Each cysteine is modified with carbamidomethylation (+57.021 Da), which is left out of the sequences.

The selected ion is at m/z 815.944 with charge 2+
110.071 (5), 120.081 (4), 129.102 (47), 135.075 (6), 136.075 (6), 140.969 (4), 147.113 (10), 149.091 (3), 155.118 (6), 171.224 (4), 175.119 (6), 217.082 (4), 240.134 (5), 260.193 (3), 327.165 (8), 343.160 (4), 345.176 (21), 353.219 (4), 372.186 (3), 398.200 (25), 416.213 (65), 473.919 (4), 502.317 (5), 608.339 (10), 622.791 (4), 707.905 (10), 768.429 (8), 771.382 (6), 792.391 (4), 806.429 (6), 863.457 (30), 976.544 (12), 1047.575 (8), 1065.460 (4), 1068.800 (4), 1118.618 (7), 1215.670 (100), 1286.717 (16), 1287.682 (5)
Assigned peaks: y1 = 147.113, y2 = 260.193, y8 = 863.457, y9 = 976.544, y10 = 1047.575, y11 = 1118.618, y12 = 1215.670, y12²⁺ = 608.339, y13 = 1286.717, y14²⁺ = 707.905, b2 = 217.082, b3 = 345.176, b4 = 416.213, b8 = 768.429, y1-H2O = 129.102, b3-H2O = 327.165, b4-H2O = 398.200, int. APA = 240.134, int. PAAL = 353.219, immonium Y = 136.075
Rank 1: TDKAPAALGPYSQAIK 0.99
PTMs: none; Formula: C73H119N19O23; Monoisotopic mass: 1629.8726 Da; Bonds covered: 9 of 15; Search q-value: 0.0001; Source protein: Uncharacterized protein (AXG93_4360s1080, A0A176W1C2); Taxon: Marchantia polymorpha; Observed mass: 1629.873 Da; Order not shown by the fragments: T1-D2, G9-A14

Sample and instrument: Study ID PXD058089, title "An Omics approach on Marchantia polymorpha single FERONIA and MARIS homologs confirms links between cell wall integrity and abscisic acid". Taxonomy: Marchantia polymorpha. Digestion: trypsin. For these measurements the instrument was Q Exactive Plus and fragmentation was done by HCD.